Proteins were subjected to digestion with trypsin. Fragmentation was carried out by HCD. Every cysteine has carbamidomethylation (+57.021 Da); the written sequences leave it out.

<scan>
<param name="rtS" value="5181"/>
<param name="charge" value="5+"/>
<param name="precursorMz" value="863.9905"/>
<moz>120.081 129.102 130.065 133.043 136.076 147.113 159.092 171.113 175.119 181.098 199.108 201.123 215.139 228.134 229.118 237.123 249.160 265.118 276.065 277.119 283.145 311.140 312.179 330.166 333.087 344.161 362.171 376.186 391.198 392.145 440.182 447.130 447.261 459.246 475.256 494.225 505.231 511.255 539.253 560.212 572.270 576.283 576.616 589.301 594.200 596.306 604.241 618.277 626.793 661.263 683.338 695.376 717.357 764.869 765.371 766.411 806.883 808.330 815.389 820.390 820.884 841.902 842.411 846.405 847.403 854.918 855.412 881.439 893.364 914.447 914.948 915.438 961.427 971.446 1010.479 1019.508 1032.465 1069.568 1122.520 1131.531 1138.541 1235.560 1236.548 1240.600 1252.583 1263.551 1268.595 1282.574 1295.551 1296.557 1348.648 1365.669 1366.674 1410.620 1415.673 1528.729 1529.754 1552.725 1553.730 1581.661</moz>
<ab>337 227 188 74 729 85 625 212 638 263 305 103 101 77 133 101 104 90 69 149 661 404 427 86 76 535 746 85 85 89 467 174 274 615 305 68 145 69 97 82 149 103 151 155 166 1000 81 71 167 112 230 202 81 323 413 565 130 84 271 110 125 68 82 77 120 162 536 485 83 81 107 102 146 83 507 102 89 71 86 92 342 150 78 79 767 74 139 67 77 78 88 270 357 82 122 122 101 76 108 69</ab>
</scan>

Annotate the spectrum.
| m/z | ion |
|---|---|
| 175.119 | y1 |
| 312.179 | y2 |
| 459.246 | y3 |
| 596.306 | y4 |
| 695.376 | y5 |
| 766.411 | y6 |
| 881.439 | y7 |
| 1010.479 | y8 |
| 1138.541 | y9 |
| 1252.583 | y10 |
| 626.793 | y10++ |
| 1365.669 | y11 |
| 683.338 | y11++ |
| 1528.729 | y12 |
| 764.869 | y12++ |
| 815.389 | y13++ |
| 576.283 | y14+++ |
| 914.447 | y15++ |
| 311.140 | b2 |
| 440.182 | b3 |
| 539.253 | b4 |
| 1410.620 | b12 |
| 1295.551 | b22++ |
| 1235.560 | y10-NH3 |
| 618.277 | y10-NH3++ |
| 1348.648 | y11-NH3 |
| 806.883 | y13-NH3++ |
| 854.918 | y14-H2O++ |
| 855.412 | y14-NH3++ |
| 283.145 | a2 |
| 511.255 | a4 |
| 171.113 | AV internal |
| 181.098 | TP-H2O internal |
| 199.108 | TP internal |
| 201.123 | EV-CO internal |
| 215.139 | LT internal |
| 228.134 | LN internal |
| 229.118 | EV internal |
| 237.123 | TY-CO internal |
| 265.118 | TY internal |
| 276.065 | CD internal |
| 277.119 | FE internal |
| 330.166 | DLT internal |
| 333.087 | GCD internal |
| 344.161 | PTY-H2O internal |
| 362.171 | PTY internal |
| 376.186 | FEV internal |
| 391.198 | YLN internal |
| 475.256 | PTYL internal |
| 505.231 | FEVE internal |
| 589.301 | PTYLN internal |
| 717.357 | PTYLNQ internal |
| 120.081 | Imm-F |
| 133.043 | Imm-C(cam) |
| 136.076 | Imm-Y |
| 159.092 | Imm-W |
| 576.616 | y14+++ isotope |
| 765.371 | y12++ isotope |
| 914.948 | y15++ isotope |
| 1366.674 | y11 isotope |

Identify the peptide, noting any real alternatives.
YFEVEEADGNKQWWFGGGCDLTPTYLNQEDAVHFHR
Certainty: secure
Other candidates: none

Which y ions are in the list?
y1, y2, y3, y4, y5, y6, y7, y8, y9, y10, y11, y12, y13, y14 and y15.

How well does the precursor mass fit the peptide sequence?
That is an error of +0.7 ppm, since the calculated m/z is 863.9899.

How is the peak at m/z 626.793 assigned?
The identity of the m/z 626.793 peak is y10++: the last 10 residues (NQEDAVHFHR), charge 2+.

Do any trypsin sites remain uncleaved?
Cleavage did not occur after K11; the total is 1.